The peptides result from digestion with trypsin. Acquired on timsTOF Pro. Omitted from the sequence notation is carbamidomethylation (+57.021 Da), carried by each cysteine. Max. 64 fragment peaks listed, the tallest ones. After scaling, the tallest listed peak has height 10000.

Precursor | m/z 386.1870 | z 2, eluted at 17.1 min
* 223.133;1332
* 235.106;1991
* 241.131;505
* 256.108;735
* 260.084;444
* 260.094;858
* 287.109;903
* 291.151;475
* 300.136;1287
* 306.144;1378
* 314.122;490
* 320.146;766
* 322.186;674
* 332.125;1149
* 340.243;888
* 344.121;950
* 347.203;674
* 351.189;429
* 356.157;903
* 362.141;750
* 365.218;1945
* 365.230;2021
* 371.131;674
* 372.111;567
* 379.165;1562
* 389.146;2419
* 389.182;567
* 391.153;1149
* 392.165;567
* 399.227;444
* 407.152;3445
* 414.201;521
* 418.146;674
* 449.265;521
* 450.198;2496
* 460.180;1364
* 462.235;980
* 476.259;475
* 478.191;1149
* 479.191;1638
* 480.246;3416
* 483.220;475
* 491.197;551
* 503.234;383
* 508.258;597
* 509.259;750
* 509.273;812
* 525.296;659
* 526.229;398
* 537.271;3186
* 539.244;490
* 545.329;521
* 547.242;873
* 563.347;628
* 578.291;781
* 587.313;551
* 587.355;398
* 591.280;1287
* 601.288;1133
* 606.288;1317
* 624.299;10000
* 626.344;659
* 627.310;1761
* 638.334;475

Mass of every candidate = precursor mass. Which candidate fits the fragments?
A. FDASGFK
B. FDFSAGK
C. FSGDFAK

Answer: C (FSGDFAK).

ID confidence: 0.98
Interpreted peaks: 235.106 -> b2, 365.218 -> y3, 389.146 -> b4-H2O, 407.152 -> b4, 462.235 -> y4-H2O, 480.246 -> y4, 537.271 -> y5, 606.288 -> y6-H2O, 624.299 -> y6